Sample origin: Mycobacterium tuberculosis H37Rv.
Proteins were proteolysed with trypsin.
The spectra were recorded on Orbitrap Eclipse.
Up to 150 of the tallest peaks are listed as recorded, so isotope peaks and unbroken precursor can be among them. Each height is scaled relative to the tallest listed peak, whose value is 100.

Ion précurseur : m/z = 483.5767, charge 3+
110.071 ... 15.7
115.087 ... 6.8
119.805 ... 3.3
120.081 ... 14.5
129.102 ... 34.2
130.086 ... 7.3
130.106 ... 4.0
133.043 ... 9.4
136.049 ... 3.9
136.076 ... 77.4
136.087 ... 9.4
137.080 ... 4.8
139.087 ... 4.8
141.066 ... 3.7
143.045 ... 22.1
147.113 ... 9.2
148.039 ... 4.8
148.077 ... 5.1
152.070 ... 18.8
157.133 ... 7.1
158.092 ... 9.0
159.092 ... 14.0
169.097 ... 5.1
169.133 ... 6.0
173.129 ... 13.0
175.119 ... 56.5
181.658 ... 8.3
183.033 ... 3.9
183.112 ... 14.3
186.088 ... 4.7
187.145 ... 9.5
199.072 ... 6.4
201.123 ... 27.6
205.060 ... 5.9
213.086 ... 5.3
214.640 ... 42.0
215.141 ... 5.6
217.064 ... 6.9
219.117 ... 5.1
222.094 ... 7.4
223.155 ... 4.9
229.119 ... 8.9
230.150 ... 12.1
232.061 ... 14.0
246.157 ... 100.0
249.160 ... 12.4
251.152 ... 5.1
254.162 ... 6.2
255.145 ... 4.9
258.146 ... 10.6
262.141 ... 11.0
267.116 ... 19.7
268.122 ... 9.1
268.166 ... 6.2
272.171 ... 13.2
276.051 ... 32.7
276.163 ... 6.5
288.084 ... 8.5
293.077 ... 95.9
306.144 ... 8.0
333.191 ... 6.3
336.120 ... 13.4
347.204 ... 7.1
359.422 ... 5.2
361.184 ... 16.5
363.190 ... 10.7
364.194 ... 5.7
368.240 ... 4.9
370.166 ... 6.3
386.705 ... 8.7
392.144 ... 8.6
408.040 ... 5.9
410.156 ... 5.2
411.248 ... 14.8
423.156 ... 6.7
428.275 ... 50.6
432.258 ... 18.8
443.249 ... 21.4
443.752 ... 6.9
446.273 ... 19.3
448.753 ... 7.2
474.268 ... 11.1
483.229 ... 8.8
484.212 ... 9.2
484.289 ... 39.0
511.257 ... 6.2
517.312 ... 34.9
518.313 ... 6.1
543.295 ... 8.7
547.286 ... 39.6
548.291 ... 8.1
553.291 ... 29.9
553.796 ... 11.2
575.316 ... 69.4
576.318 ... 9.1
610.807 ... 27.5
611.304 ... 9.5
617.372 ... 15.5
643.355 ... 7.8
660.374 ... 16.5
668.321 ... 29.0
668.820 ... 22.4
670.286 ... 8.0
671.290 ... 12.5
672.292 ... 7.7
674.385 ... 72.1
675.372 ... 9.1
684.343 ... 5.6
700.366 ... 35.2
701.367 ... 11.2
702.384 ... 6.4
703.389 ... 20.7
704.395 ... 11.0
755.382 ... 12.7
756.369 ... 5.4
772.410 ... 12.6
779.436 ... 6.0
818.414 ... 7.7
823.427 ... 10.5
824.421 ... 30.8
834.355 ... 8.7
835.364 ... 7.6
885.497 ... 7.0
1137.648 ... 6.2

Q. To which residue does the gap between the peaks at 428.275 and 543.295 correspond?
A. Spacing 115.020 -> aspartate (D), residue mass 115.027.

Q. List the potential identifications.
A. LDDGYLAASDPRR (very high)

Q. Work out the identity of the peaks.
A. imm(Y) at 136.076, imm(Y) iso1 at 137.080, y(1)-NH3 at 158.092, y(1) at 175.119, a(2) at 201.123, y(3)^2 at 214.640, y(3)^2 iso1 at 215.141, b(2) at 229.119, int. DDG at 288.084, int. DGY at 336.120, y(7)^2 at 386.705, y(3)-NH3 at 411.248, y(3) at 428.275, y(8)^2 at 443.249, y(8)^2 iso1 at 443.752, y(4) at 543.295, y(10)^2 at 553.291, y(10)^2 iso1 at 553.796, y(11)^2 at 610.807, y(11)^2 iso1 at 611.304, y(12)^2 at 668.321, y(12)^2 iso1 at 668.820, y(6)-NH3 at 684.343, y(7)-NH3 at 755.382, y(7) at 772.410, y(8) at 885.497